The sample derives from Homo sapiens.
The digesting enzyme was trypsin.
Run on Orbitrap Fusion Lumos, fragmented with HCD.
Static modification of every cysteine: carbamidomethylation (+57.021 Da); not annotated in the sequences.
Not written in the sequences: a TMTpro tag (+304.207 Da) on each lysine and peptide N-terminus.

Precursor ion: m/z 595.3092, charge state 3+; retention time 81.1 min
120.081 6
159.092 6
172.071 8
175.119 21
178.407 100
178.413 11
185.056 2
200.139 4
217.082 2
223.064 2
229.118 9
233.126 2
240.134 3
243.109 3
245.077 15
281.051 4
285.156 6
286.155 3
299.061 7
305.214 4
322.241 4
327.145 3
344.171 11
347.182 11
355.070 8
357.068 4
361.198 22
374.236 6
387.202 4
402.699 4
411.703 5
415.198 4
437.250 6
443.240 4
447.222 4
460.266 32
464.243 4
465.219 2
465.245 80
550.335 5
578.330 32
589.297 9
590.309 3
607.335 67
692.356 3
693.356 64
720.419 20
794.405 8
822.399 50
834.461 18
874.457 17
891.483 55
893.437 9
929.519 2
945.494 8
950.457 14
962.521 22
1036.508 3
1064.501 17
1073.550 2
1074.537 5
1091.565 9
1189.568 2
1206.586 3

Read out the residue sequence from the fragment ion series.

Precursor (3+) at m/z 595.3092: neutral mass 1782.906 Da.

The y-ion series, read from the C-terminus, with a start of 19.018 (water plus a proton):
y1 175.119: +156.101 = R
y2 361.198: +186.079 = W
y3 460.266: +99.068 = V
y4 607.335: +147.069 = F
y5 720.419: +113.084 = L/I
y6 834.461: +114.042 = N
y7 891.483: +57.022 = G
y8 962.521: +71.038 = A
y9 1091.565: +129.044 = E
y10 1206.586: +115.021 = D
The whole peptide (MH+) lies 577.33 above the last y ion, matching possibly C(+57.02) + L/I, or S + W, after taking off the terminal +304.21

With a proton (1.007) as the starting point, the b ladder from the N-terminus reads:
b1 465.245: +464.238 = C(+57.02) with the terminal +304.21
b2 578.330: +113.085 = L/I
b3 693.356: +115.026 = D
b4 822.399: +129.043 = E
b5 893.437: +71.038 = A
b6 950.457: +57.020 = G
b7 1064.501: +114.044 = N

The matched sequence, CLDEAGNLFVWR, has a theoretical mass of 1782.905 Da. The mass differences alone cannot distinguish L from I.

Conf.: near certain
Peak assignments: y1 (175.119), y2 (361.198), y3 (460.266), y4 (607.335), y5 (720.419), y6 (834.461), y7 (891.483), y8 (962.521), y9 (1091.565), y10 (1206.586), b1 (465.245), b2 (578.330), b3 (693.356), b4 (822.399), b5 (893.437), b6 (950.457), b7 (1064.501), y2-NH3 (344.171), y3-NH3 (443.240), y4-NH3 (590.309), y7-NH3 (874.457), y8-NH3 (945.494), y9-H2O (1073.550), y9-NH3 (1074.537), y10-NH3 (1189.568), a1 (437.250), a2 (550.335), a4 (794.405), a7 (1036.508), internal-GN (172.071), internal-DE-CO (217.082), internal-LD (229.118), internal-AGN (243.109), internal-DE (245.077), internal-GNL (285.156), internal-VW (286.155), Imm-F (120.081), Imm-W (159.092), cleaved tag (305.214)